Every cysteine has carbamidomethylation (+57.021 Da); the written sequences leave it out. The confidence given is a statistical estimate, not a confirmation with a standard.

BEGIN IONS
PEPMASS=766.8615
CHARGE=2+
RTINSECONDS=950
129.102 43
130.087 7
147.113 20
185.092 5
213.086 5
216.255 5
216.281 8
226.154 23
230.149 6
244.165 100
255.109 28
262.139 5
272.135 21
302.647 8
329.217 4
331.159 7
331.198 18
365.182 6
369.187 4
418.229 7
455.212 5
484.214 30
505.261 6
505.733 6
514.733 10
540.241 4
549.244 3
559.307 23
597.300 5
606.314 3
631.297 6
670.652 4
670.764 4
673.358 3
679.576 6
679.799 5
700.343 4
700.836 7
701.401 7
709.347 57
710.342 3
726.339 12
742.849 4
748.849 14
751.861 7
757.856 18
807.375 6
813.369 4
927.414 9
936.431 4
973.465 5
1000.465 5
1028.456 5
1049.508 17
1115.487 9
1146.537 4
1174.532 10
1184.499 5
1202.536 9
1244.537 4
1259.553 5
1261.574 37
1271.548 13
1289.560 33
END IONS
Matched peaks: y2 244.165, y13++ 709.347, y1-H2O 129.102, y12 1261.574, b12 1289.560, b4 484.214, b2-NH3 255.109, y2-H2O 226.154, b2 272.135, y1 147.113, parent-H2O++ 757.856, y3 331.198, y10 1049.508, b12-H2O 1271.548, b6 726.339, b9++ 514.733, a11 1174.532, b11 1202.536, b10 1115.487, b8 927.414, y1-NH3 130.087, y4 418.229, y13-NH3++ 700.836, y5 505.261, y8 807.375, y12++ 631.297, b9-H2O++ 505.733, b8-H2O++ 455.212, PD internal 213.086, SP internal 185.092, b9 1028.456, b5 597.300, a9 1000.465, b11-H2O 1184.499, b3 369.187, b7 813.369, y11-H2O 1146.537, y13-H2O++ 700.343, y9 936.431, y6 606.314, b10-H2O++ 549.244
First choice: DRPDLESNTSSSPK
ID confidence: 0.99
Competing matches: nothing close
PTMs: none
Formula: C61H101N19O27
Monoisotopic mass: 1531.7114 Da
Matched intensity: 81%
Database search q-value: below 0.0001
Species: Echinococcus multilocularis
Neutral mass: 1531.708 Da

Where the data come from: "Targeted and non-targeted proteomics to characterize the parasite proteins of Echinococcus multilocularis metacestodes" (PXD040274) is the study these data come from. Sample species: Echinococcus multilocularis. Sample details: material: metacestode vesicle tissue; method: nanoLC C18, Q Exactive, data-dependent label-free. Cleaved with trypsin. The fragments were produced by HCD.